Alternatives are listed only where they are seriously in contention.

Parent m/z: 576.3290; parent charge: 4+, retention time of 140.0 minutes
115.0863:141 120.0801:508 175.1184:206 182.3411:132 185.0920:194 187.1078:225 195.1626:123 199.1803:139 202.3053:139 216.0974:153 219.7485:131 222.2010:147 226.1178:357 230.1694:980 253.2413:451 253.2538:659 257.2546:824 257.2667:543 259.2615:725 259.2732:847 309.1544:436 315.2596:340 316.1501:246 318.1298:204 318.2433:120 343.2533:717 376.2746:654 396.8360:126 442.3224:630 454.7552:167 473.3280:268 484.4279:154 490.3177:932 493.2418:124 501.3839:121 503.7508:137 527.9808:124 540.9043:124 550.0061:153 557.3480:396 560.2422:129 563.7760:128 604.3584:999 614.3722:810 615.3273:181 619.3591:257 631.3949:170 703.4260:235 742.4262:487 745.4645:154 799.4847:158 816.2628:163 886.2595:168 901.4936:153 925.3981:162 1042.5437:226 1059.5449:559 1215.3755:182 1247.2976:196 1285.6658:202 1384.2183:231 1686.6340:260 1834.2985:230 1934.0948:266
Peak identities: 376.2746 (y1+); 490.3177 (y2+); 604.3584 (y3+); 703.4260 (y4+); 343.2533 (b1+); 442.3224 (b2+); 557.3480 (b3+); 614.3722 (b4+); 742.4262 (b5+); 1059.5449 (b8+); 901.4936 (y6-NH3+); 315.2596 (a1+); 316.1501 (int(TDV)); 318.1298 (int(TTD)); 230.1694 (whole tag)
Proposed peptide: (tmt)-IVN(deam)GQTTDVILTNVNNK(tmt), probability 0.99
Formula: C94[13C]8H174N24[15N]2O33; Monoisotopic mass: 2301.2946 Da; Mass error: -3.3 ppm; Cleavages seen: 10 of 16; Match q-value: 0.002; Protein: Hemicentin (MGAL_10B047027, A0A8B6FU41); Protein positions: 1782-1798; Taxon: Mytilus galloprovincialis; Neutral mass: 2301.287 Da

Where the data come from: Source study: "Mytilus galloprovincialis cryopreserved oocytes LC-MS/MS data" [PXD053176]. Material from Mytilus galloprovincialis was analysed. Sample details: material: oocytes; multiplexed conditions: seawater control, DMSO 1.5 M, ethylene glycol 1.5 M, each cryoprotectant with flash freezing or monitored slow freezing; fraction: 5. The protease here was trypsin. Mass spectrometer: LTQ Orbitrap Elite.